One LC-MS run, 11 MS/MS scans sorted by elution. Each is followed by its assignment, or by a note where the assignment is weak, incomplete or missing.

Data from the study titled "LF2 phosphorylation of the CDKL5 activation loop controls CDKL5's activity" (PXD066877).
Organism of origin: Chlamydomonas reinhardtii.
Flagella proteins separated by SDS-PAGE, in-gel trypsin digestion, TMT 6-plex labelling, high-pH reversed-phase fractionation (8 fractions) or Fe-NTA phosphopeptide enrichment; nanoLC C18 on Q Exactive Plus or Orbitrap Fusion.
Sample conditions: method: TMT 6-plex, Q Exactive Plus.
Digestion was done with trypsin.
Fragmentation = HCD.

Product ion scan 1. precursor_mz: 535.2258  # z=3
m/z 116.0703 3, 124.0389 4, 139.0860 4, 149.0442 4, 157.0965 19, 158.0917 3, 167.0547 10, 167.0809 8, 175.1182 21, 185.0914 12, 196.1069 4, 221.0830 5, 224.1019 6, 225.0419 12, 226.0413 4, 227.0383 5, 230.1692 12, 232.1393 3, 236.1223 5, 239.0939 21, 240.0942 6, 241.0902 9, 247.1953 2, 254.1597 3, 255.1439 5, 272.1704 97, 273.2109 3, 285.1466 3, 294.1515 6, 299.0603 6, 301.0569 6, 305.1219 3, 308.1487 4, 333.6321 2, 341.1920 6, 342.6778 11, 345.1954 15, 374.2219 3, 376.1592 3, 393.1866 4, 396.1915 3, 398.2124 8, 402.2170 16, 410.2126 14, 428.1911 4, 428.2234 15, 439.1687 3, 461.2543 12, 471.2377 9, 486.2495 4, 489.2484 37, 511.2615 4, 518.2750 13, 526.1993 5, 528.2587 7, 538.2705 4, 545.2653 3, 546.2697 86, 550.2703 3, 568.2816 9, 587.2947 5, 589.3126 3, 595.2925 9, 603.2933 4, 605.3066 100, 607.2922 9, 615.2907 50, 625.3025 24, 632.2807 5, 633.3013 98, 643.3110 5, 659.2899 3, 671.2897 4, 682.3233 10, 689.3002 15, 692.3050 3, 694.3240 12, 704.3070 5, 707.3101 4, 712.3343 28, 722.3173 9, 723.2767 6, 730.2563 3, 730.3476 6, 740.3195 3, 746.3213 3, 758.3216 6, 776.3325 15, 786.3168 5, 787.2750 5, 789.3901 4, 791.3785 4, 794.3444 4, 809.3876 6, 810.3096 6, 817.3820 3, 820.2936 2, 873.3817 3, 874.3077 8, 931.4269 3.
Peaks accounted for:
y1 +R: 175.12
y2 +P: 272.17
y3 +S[Phospho]: 439.17
y4 +S: 526.20
y6 +GM[Oxidation]: 730.26
y7 +G: 787.28
y8 +S: 874.31
b1 +[TMT6plex]-D: 345.20
b2 +G: 402.22
b3 +S: 489.25
b4 +G: 546.27
b5 +S: 633.30
b6 +P: 730.35
b7 +S: 817.38
b9 +GG: 931.43
y1-NH3: 158.09
y2-H2O: 254.16
y2-NH3: 255.14
y3-H3PO4: 341.19
y4-H3PO4: 428.22
y6-H3PO4: 632.28
y7-H3PO4: 689.30
y7-CH4SO: 723.28
y8-H3PO4: 776.33
y8-CH4SO: 810.31
y9-H3PO4: 873.38
b3-H2O: 471.24
b4-H2O: 528.26
b5-H2O: 615.29
a2: 374.22
a3: 461.25
a4: 518.28
a5: 605.31
a7: 789.39
internal SP-CO: 157.10
internal SP-H2O: 167.08
internal SP: 185.09
intact tag: 230.17
Top hit: [TMT6plex]-DGSGSPSGGM[Oxidation]SS[Phospho]PR, 0.99
Bond coverage: 13 of 13 | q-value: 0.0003

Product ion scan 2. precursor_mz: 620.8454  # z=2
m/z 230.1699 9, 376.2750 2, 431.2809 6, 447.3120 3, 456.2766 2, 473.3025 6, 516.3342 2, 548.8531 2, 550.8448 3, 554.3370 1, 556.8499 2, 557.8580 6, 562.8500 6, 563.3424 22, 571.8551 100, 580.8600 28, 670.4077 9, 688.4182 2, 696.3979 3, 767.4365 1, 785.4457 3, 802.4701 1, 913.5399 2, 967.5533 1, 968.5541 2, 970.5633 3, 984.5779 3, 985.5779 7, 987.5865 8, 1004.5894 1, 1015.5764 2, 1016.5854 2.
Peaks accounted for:
y1 +K[TMT6plex]: 376.28
y2 +A: 447.31
b2 +[TMT6plex]-SR: 473.30
y3-H3PO4: 516.33
y5-H3PO4: 670.41
b2-NH3: 456.28
b5-H3PO4: 696.40
b6-H3PO4: 767.44
precursor-H3PO4²⁺: 571.86
intact tag: 230.17
Top hit: [TMT6plex]-SRPGS[Phospho]AK[TMT6plex], 0.99
Bond coverage: 3 of 6 | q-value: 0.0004

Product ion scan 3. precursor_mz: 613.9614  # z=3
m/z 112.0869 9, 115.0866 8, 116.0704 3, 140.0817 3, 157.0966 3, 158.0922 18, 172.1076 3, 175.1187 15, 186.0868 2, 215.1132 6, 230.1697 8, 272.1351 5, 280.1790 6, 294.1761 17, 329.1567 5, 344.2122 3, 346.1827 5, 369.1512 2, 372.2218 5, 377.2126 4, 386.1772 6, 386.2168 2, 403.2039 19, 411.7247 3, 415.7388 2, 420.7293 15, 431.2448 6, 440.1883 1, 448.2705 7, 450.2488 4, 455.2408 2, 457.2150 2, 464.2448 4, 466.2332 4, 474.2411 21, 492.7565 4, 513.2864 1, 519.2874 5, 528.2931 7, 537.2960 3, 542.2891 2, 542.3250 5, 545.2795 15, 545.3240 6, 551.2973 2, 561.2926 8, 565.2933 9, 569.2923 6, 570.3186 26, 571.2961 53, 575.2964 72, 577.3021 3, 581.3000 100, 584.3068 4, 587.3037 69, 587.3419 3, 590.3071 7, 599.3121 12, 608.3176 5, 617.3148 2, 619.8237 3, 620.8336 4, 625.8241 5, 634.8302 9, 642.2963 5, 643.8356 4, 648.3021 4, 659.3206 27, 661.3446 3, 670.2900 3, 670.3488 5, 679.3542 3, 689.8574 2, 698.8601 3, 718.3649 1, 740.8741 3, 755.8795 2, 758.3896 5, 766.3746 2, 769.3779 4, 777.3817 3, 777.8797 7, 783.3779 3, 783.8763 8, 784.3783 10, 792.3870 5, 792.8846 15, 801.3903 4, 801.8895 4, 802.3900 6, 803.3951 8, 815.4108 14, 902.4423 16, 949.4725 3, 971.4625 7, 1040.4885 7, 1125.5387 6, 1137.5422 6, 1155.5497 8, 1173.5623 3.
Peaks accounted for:
y1 +R: 175.12
y4 +GGG: 346.18
y5 +G: 403.20
y6 +A: 474.24
y7 +A: 545.28
y8 +N: 659.32
y9 +V: 758.39
y10 +G: 815.41
y11 +S: 902.44
b2 +[TMT6plex]-GG: 344.21
b3 +S: 431.24
b4 +R: 587.34
b4²⁺: 294.18
b6²⁺ +PS: 386.22
b11²⁺: 648.30
y1-NH3: 158.09
y2-NH3: 215.11
y3-NH3: 272.14
y4-NH3: 329.16
y5-NH3: 386.18
y6-NH3: 457.22
y8-NH3: 642.30
y12-H3PO4: 971.46
y14-H3PO4: 1155.55
b4-NH3: 570.32
b6-H2O²⁺: 377.21
b7-H3PO4²⁺: 420.73
b8-H3PO4²⁺: 464.24
b9-H3PO4²⁺: 492.76
b10-H3PO4²⁺: 542.29
b11-H3PO4²⁺: 599.31
b12-H3PO4²⁺: 634.83
b13-H3PO4²⁺: 670.35
b14-H3PO4²⁺: 698.86
b16-H3PO4²⁺: 755.88
precursor-H3PO4³⁺: 581.30
internal GV: 157.10
internal NA: 186.09
imm R-NH3: 112.09
intact tag: 230.17
Top hit: [TMT6plex]-GGSRPSS[Phospho]SGVNAAGGGGR, 0.70 or [TMT6plex]-GGSRPS[Phospho]SSGVNAAGGGGR, 0.30
Source protein: Uncharacterized protein (CHLRE_15g636600v5, A0A2K3CWI5) | Location: 349-366 | Protein's organism: Chlamydomonas reinhardtii

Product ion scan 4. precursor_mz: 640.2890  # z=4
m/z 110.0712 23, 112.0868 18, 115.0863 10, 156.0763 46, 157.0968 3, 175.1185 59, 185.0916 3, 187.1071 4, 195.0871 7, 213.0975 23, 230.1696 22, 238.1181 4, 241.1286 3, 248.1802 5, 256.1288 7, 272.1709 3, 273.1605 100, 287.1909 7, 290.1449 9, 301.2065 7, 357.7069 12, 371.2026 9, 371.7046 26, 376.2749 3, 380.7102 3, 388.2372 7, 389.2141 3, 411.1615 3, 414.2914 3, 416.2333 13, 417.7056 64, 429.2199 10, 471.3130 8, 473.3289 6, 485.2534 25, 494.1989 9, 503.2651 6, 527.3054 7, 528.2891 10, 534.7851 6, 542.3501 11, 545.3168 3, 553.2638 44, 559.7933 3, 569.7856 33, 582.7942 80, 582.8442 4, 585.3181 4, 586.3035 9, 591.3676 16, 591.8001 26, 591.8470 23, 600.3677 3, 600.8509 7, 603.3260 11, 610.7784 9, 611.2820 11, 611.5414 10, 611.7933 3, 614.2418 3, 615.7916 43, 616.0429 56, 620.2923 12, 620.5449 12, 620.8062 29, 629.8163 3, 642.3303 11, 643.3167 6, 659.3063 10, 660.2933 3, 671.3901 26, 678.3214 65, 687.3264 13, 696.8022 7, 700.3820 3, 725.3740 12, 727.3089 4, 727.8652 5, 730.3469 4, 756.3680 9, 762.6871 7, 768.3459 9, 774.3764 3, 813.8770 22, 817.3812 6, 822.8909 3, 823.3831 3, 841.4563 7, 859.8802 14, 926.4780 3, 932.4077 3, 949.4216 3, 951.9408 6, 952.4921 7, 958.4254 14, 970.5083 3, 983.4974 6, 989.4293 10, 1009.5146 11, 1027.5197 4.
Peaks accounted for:
y1 +R: 175.12
y2 +D: 290.14
y4 +VR: 545.32
y4²⁺: 273.16
y7²⁺ +SSD: 417.71
y10²⁺ +VGD: 553.26
y11²⁺ +D: 610.78
y13²⁺ +GD: 696.80
y17²⁺: 859.88
b1 +[TMT6plex]-G: 287.19
b2 +E: 416.23
b3 +S: 503.27
b12²⁺: 727.31
y3-NH3: 429.22
y4-H2O: 527.31
y4-NH3: 528.29
y5-H2O: 642.33
y5-NH3: 643.32
y6-NH3: 730.35
y7-NH3: 817.38
y8-NH3: 932.41
y9-NH3: 989.43
b3-H2O: 485.25
b4-H3PO4: 586.30
b5-H3PO4²⁺: 371.70
b7-H3PO4: 926.48
b9-H3PO4²⁺: 534.79
b11-H3PO4²⁺: 620.81
b12-H3PO4²⁺: 678.32
b14-H3PO4²⁺: 756.37
b15-H3PO4²⁺: 813.88
b18-H3PO4²⁺: 958.43
a2: 388.24
precursor-H3PO4⁴⁺: 615.79
internal VG: 157.10
internal PS: 185.09
internal PSA-H2O: 238.12
internal PSA: 256.13
internal DVR: 371.20
imm R-NH3: 112.09
intact tag: 230.17
y11²⁺+i: 611.28
precursor-H3PO4⁴⁺+i: 616.04
Top hit: [TMT6plex]-GEST[Phospho]RPSAAGDDVGDSSDVRDR, 0.75 or [TMT6plex]-GES[Phospho]TRPSAAGDDVGDSSDVRDR, 0.20

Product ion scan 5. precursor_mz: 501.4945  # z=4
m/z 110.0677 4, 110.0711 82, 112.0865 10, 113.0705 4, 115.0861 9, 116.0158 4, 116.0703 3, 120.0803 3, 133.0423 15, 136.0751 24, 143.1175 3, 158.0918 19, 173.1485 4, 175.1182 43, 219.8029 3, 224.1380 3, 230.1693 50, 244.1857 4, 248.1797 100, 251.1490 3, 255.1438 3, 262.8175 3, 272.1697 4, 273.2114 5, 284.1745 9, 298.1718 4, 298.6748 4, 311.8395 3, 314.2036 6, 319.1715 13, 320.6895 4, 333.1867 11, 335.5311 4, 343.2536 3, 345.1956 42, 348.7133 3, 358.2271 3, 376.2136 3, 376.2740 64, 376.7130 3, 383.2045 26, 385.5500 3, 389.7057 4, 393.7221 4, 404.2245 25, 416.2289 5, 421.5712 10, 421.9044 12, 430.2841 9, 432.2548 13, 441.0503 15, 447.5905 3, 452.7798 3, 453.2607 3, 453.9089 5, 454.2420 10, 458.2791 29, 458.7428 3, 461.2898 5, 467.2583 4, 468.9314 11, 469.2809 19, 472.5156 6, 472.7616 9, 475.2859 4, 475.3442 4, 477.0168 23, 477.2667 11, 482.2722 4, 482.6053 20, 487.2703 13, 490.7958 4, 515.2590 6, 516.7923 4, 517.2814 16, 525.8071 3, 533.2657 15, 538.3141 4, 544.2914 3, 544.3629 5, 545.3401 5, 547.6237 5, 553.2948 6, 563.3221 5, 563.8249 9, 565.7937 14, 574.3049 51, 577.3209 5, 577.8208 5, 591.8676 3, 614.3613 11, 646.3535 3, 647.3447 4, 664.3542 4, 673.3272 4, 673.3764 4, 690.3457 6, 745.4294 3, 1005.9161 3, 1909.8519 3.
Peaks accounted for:
y1 +R: 175.12
y3 +SA: 333.19
y4 +A: 404.22
y5 +E: 533.27
b3³⁺ +[TMT6plex]-RRD: 219.80
b4²⁺ +E: 393.72
b4³⁺: 262.82
b5²⁺ +F: 467.26
b5³⁺: 311.84
b6²⁺ +V: 516.79
b7²⁺ +D: 574.30
b7³⁺: 383.20
y1-NH3: 158.09
y5-H2O: 515.26
b3-NH3²⁺: 320.69
b5-NH3²⁺: 458.74
b7-NH3²⁺: 565.79
imm R-NH3: 112.09
imm F: 120.08
imm C(cam): 133.04
imm Y: 136.08
intact tag: 230.17
Top hit: [TMT6plex]-RRDEFVDYC[Carbamidomethyl]EASAR, 0.99
Bond coverage: 9 of 13 | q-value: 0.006 | Source protein: Uncharacterized protein (CHLRE_12g498200v5, A8JGK2) | Location: 131-144 | Protein's organism: Chlamydomonas reinhardtii

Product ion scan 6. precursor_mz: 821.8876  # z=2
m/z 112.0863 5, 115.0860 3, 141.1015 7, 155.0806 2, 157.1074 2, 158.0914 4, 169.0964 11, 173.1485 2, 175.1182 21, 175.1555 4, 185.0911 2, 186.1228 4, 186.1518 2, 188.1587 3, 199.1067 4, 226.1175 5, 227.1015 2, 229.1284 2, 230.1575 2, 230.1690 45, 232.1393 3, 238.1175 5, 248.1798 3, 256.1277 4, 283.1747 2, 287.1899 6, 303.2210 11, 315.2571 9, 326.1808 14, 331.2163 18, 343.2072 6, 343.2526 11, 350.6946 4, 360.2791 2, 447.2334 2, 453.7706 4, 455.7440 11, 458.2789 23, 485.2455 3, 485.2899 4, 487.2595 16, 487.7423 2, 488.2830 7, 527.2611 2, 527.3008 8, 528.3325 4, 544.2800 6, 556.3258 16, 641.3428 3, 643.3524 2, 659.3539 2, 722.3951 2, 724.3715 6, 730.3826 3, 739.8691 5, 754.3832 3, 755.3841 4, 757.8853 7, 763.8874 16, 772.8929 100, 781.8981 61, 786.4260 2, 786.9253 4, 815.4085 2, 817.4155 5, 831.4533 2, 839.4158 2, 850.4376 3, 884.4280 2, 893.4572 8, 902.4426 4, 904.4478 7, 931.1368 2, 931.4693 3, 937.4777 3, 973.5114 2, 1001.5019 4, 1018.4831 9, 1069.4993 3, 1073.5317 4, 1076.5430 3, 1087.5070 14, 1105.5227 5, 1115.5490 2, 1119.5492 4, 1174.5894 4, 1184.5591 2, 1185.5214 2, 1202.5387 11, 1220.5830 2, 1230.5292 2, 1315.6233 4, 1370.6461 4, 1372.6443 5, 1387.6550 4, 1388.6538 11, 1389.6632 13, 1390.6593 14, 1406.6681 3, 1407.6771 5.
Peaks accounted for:
y1 +R: 175.12
y3 +PA: 343.21
y5 +GS: 487.26
y6 +G: 544.28
y7 +V: 643.35
y8 +S: 730.38
y9 +S: 817.42
y10 +S: 904.45
y11 +N: 1018.48
b1 +[TMT6plex]-L: 343.25
b2 +D: 458.28
y1-H2O: 157.11
y1-NH3: 158.09
y2-NH3: 229.13
y3-NH3: 326.18
y6-NH3: 527.26
y12-H3PO4: 1087.51
y13-H3PO4: 1202.54
b3-H3PO4: 527.30
b4-H3PO4: 641.34
b6-H3PO4: 815.41
b7-H3PO4: 902.44
b8-H3PO4: 1001.50
b10-H3PO4: 1115.55
a1: 315.26
precursor-H3PO4²⁺: 772.89
internal SPA-H2O: 238.12
internal SPA: 256.13
imm R-NH3: 112.09
intact tag: 230.17
Top hit: [TMT6plex]-LDS[Phospho]NSSSVGGSPAR, 0.99
Bond coverage: 11 of 13 | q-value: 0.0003 | Source protein: Nephrocystin 3-like N-terminal domain-containing protein (CHLRE_06g256600v5, A0A2K3DMC9) | Location: 250-263 | Protein's organism: Chlamydomonas reinhardtii

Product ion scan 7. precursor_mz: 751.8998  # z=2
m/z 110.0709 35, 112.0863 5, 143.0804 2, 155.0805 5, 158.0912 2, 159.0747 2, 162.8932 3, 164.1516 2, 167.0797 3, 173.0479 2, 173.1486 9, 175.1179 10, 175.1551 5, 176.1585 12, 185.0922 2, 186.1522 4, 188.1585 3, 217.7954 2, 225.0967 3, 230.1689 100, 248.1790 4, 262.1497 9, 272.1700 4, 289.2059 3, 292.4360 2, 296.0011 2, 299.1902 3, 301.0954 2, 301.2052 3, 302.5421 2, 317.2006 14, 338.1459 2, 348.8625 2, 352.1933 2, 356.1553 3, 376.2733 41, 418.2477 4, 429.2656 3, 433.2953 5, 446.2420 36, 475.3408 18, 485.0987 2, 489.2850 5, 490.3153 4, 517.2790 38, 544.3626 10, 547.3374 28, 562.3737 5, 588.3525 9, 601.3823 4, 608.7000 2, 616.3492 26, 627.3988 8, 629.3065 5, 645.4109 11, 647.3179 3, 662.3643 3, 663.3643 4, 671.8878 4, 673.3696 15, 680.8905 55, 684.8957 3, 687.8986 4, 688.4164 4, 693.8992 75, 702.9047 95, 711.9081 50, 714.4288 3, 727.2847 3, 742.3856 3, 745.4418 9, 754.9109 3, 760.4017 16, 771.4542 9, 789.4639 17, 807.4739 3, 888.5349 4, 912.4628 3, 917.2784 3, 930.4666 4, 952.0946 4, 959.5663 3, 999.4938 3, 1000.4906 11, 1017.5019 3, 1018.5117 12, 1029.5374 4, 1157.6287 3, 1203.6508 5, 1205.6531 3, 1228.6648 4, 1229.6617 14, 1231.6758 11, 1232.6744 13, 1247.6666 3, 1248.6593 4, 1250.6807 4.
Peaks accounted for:
y1 +K[TMT6plex]: 376.27
y2 +V: 475.34
y3 +S: 562.37
b1 +[TMT6plex]-S: 317.20
b2 +E: 446.24
b3 +A: 517.28
b4 +V: 616.35
b5 +G: 673.37
b6 +S: 760.40
y3-H2O: 544.36
y4-H3PO4: 645.41
y6-H3PO4: 789.46
y7-H3PO4: 888.53
y8-H3PO4: 959.57
b6-H2O: 742.39
b8-H3PO4: 930.47
b9-H3PO4: 1029.54
a1: 289.21
a2: 418.25
a3: 489.29
a4: 588.35
precursor-H3PO4²⁺: 702.90
intact tag: 230.17
Top hit: [TMT6plex]-SEAVGST[Phospho]SVK[TMT6plex], 0.80 or [TMT6plex]-SEAVGSTS[Phospho]VK[TMT6plex], 0.15
Source protein: Uncharacterized protein (CHLRE_10g450450v5, A0A2K3DB52) | Protein's organism: Chlamydomonas reinhardtii

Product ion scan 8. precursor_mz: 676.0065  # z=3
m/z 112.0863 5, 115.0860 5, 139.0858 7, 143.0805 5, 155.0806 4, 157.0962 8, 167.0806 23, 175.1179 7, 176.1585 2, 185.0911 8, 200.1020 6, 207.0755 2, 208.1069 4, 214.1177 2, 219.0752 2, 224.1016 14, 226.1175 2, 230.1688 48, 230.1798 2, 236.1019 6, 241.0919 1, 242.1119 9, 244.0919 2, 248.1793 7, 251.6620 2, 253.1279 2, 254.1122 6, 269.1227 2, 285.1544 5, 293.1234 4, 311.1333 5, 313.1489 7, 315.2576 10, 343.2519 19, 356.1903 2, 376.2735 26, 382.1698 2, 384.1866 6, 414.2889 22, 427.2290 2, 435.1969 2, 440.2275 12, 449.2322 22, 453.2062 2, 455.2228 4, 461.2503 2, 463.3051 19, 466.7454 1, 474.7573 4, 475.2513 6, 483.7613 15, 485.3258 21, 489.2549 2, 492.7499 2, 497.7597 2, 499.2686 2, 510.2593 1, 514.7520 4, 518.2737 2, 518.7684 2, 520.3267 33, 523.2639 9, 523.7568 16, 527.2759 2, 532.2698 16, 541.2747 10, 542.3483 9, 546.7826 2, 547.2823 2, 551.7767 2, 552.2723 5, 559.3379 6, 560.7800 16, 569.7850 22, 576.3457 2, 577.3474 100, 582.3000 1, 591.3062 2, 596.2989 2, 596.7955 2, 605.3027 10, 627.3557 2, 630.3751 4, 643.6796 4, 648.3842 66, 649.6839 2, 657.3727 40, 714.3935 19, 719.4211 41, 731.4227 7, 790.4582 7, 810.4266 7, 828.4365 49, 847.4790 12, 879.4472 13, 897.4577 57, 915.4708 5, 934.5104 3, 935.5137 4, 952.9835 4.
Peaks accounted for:
y1 +K[TMT6plex]: 376.27
y2 +S: 463.31
y3 +G: 520.33
y4 +G: 577.35
y5 +A: 648.38
y6 +A: 719.42
y7 +A: 790.46
y8 +G: 847.48
y9 +S: 934.51
b1 +[TMT6plex]-I: 343.25
b2 +A: 414.29
b3 +A: 485.33
b4 +G: 542.35
b5 +D: 657.37
b6 +G: 714.39
b7 +N: 828.44
y3-H2O²⁺: 251.66
y4-H2O: 559.34
y5-H2O: 630.38
b7-H2O: 810.43
b8-H3PO4: 897.46
a1: 315.26
internal AA-CO: 115.09
internal AA: 143.08
internal PS-CO: 157.10
internal PS-H2O: 167.08
internal PS: 185.09
internal AAG: 200.10
internal AAA: 214.12
internal PSG-H2O: 224.10
internal PSG: 242.11
internal AGD: 244.09
internal PSGA: 313.15
internal PSGAA: 384.19
internal PSGAAA: 455.22
intact tag: 230.17
y9+i: 935.51
Top hit: [TMT6plex]-IAAGDGNS[Phospho]PSGAAAGGSK[TMT6plex], 0.98
Bond coverage: 16 of 17 | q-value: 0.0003 | Source protein: 1,3-beta-glucan synthase (CHLRE_13g574900v5, A0A2K3CZX6) | Location: 2053-2070 | Protein's organism: Chlamydomonas reinhardtii

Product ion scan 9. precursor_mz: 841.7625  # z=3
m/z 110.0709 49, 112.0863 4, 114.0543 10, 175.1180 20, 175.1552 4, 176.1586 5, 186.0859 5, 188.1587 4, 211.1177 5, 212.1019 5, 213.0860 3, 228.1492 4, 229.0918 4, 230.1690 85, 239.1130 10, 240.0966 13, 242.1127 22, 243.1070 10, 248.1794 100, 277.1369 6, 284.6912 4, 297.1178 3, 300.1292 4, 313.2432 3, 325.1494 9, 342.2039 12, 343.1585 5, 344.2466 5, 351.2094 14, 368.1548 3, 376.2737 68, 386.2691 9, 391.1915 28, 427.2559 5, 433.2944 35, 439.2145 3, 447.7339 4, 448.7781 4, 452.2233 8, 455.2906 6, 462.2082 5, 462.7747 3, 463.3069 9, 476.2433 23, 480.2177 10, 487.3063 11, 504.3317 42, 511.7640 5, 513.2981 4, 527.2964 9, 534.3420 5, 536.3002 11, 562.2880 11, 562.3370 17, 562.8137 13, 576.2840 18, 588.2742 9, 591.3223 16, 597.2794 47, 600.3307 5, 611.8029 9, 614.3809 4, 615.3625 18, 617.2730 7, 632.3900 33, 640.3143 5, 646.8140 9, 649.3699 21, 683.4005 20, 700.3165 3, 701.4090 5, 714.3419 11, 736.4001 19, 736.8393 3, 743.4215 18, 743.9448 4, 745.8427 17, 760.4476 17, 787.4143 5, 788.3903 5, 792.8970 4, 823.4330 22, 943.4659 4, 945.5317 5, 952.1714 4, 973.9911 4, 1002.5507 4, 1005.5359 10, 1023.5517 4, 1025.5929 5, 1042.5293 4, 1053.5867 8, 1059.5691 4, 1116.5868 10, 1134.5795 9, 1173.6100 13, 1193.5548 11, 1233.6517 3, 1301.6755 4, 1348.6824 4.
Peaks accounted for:
y1 +K[TMT6plex]: 376.27
y2 +Q: 504.33
y3 +Q: 632.39
y4 +Q: 760.45
y6 +GQ: 945.53
y7 +G: 1002.55
y8 +G: 1059.57
y9 +G: 1116.59
y10 +G: 1173.61
y12 +GA: 1301.68
b1 +[TMT6plex]-R: 386.27
b2²⁺ +S[Phospho]: 277.14
b4²⁺ +LD: 391.19
b5²⁺ +L: 447.73
b6²⁺ +G: 476.24
b7²⁺ +A: 511.76
b8²⁺ +E: 576.28
b9²⁺ +A: 611.80
b10²⁺ +G: 640.31
y2-NH3: 487.31
y3-H2O: 614.38
y3-NH3: 615.36
y4-NH3: 743.42
b2-H3PO4: 455.29
b2-H3PO4²⁺: 228.15
b3-H3PO4²⁺: 284.69
b4-H3PO4: 683.40
b4-H3PO4²⁺: 342.20
b6-H3PO4²⁺: 427.26
b7-H3PO4²⁺: 462.77
b8-H3PO4: 1053.59
b8-H3PO4²⁺: 527.30
b9-H3PO4²⁺: 562.81
b10-H3PO4²⁺: 591.32
internal GAG: 186.09
internal GGGG: 229.09
internal GGQ: 243.11
internal GGGQ: 300.13
imm R-NH3: 112.09
intact tag: 230.17
Top hit: [TMT6plex]-RS[Phospho]LDLGAEAGAGGGGGQQQQK[TMT6plex], 0.99
Bond coverage: 18 of 20 | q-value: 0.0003 | Source protein: Uncharacterized protein (CHLRE_15g634750v5, A0A2K3CWC7) | Location: 283-303 | Protein's organism: Chlamydomonas reinhardtii

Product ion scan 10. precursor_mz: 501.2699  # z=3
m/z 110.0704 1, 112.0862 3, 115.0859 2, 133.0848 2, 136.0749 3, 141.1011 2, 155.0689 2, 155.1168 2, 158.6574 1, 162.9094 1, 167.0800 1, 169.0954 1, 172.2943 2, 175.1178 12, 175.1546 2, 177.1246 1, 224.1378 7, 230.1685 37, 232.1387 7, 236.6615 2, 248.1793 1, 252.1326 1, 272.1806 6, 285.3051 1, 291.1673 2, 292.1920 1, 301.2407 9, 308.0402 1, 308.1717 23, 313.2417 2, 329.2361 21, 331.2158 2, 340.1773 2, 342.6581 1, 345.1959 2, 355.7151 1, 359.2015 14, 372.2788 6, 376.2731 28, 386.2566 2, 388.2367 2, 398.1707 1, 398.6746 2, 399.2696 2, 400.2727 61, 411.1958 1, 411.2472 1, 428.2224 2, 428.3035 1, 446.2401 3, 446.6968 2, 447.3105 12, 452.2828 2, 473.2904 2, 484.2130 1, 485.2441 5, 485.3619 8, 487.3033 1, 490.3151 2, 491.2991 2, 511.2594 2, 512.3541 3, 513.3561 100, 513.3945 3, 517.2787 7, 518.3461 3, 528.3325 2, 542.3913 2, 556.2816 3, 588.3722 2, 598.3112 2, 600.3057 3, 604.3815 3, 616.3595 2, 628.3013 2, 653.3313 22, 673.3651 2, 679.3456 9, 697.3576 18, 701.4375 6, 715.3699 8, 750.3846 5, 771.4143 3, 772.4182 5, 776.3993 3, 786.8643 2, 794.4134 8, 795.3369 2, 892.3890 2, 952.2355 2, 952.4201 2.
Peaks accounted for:
y1 +R: 175.12
y3 +PS: 359.20
y7: 795.34
y7²⁺: 398.17
y8 +P: 892.39
y8²⁺: 446.70
b1 +[TMT6plex]-V: 329.24
b2 +A: 400.27
b3 +L: 513.36
y4-H3PO4: 428.22
y6-H3PO4: 600.31
y7-H3PO4: 697.36
y8-H3PO4: 794.41
a1: 301.24
a2: 372.28
a3: 485.36
internal PA-CO: 141.10
internal PA: 169.10
imm R-NH3: 112.09
intact tag: 230.17
Top hit: [TMT6plex]-VALPPPATS[Phospho]PSR, 0.85 or [TMT6plex]-VALPPPAT[Phospho]SPSR, 0.10
Bond coverage: 7 of 11 | Source protein: Ion transport domain-containing protein (CHLRE_02g112200v5, A0A2K3E314) | Location: 1403-1414 | Protein's organism: Chlamydomonas reinhardtii

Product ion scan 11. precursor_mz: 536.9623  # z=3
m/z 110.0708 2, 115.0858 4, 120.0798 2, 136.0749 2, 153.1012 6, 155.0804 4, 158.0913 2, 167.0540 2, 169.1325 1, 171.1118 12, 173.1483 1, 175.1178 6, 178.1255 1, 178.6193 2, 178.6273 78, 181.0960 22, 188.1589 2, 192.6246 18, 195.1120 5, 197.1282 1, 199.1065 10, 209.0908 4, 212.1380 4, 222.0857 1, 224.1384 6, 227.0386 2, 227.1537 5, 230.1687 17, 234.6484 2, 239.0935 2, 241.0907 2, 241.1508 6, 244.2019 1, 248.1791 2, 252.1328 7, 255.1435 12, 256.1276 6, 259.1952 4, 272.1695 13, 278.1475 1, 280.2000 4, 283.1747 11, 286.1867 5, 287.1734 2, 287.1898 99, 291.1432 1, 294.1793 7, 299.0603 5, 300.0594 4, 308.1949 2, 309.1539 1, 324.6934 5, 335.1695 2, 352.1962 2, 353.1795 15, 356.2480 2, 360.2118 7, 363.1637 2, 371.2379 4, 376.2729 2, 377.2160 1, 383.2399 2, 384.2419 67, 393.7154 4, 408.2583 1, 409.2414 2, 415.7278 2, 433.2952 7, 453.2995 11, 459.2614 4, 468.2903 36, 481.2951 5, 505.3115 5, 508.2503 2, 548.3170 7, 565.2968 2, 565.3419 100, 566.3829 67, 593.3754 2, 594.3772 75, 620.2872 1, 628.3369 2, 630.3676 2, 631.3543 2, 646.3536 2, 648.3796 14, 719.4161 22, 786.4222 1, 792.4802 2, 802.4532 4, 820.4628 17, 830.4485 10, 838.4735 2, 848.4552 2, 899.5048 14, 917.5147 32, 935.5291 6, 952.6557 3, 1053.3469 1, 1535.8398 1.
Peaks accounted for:
y1 +R: 175.12
y2 +P: 272.17
y3 +V: 371.24
y4 +P: 468.29
y4²⁺: 234.65
y5 +P: 565.34
y5²⁺: 283.17
y9²⁺: 508.25
b1 +[TMT6plex]-G: 287.19
b2 +P: 384.24
b3 +P: 481.30
b4 +L: 594.38
b6 +PT: 792.48
y1-NH3: 158.09
y2-NH3: 255.14
y5-NH3: 548.32
y6-H3PO4: 648.38
y6-H3PO4²⁺: 324.69
y7-H3PO4: 719.42
y7-H3PO4²⁺: 360.21
y8-H3PO4: 820.46
y9-H3PO4: 917.51
y9-H3PO4²⁺: 459.26
a1: 259.20
a2: 356.25
a3: 453.30
a4: 566.38
internal PV-CO: 169.13
internal PT-CO: 171.11
internal PT-H2O: 181.10
internal PP: 195.11
internal PV: 197.13
internal PT: 199.11
internal PPV: 294.18
internal PPL: 308.19
internal PLPT: 409.24
intact tag: 230.17
Top hit: [TMT6plex]-GPPLPTAT[Phospho]PPVPR, 0.99
Bond coverage: 10 of 12 | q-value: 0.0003 | Source protein: Dynein axonemal heavy chain 7 (CHLRE_05g244250v5, A0A2K3DSC5) | Location: 121-133 | Protein's organism: Chlamydomonas reinhardtii